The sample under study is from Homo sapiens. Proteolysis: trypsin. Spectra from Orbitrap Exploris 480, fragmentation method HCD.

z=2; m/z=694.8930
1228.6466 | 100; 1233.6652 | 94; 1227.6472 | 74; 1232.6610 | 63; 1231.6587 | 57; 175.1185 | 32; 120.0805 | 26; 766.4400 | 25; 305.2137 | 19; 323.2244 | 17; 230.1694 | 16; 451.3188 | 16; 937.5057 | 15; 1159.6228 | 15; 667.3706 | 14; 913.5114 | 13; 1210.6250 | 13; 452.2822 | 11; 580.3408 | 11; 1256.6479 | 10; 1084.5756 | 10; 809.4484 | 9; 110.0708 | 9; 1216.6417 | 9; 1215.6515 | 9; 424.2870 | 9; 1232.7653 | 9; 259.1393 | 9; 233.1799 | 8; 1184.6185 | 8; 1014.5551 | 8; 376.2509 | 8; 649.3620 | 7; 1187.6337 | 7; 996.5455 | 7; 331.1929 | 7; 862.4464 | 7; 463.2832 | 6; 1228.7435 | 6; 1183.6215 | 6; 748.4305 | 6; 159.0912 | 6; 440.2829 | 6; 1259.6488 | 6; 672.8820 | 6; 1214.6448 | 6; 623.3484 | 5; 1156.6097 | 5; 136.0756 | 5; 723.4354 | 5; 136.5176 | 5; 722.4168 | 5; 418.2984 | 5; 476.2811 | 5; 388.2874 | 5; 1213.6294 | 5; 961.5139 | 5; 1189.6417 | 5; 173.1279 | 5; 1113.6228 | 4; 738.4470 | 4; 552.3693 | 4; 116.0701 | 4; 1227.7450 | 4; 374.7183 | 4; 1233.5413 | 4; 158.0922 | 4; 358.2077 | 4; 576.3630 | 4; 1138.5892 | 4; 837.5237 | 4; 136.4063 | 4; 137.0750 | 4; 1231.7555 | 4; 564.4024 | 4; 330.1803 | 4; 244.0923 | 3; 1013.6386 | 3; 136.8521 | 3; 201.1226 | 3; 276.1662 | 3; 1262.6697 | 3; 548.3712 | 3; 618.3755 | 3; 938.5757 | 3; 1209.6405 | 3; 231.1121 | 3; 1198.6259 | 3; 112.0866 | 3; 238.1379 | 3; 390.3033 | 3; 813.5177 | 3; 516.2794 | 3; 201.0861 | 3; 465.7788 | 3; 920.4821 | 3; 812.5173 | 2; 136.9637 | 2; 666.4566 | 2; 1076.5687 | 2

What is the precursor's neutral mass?
Multiplying (m/z − 1.00728) by 2 gives a neutral mass of 1387.771 Da.

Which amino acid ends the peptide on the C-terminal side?
Arginine, symbol R.

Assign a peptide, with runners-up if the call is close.
1. (tmtpro)-FQSVFTVTR, 0.99

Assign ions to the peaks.
y1 = 175.1185 | imm F = 120.0805 | b4 = 766.4400 | cleaved tag = 305.2137 | y8 = 937.5057 | b3 = 667.3706 | b5 = 913.5114 | b1 = 452.2822 | b2 = 580.3408 | y7 = 809.4484 | a1 = 424.2870 | y2-NH3 = 259.1393 | b6 = 1014.5551 | b3-H2O = 649.3620 | b6-H2O = 996.5455 | b4-H2O = 748.4305 | y5 = 623.3484 | y6 = 722.4168 | y4 = 476.2811 | b7 = 1113.6228 | a4 = 738.4470 | y1-NH3 = 158.0922 | y3-NH3 = 358.2077 | y2 = 276.1662 | imm R-NH3 = 112.0866 | y8-NH3 = 920.4821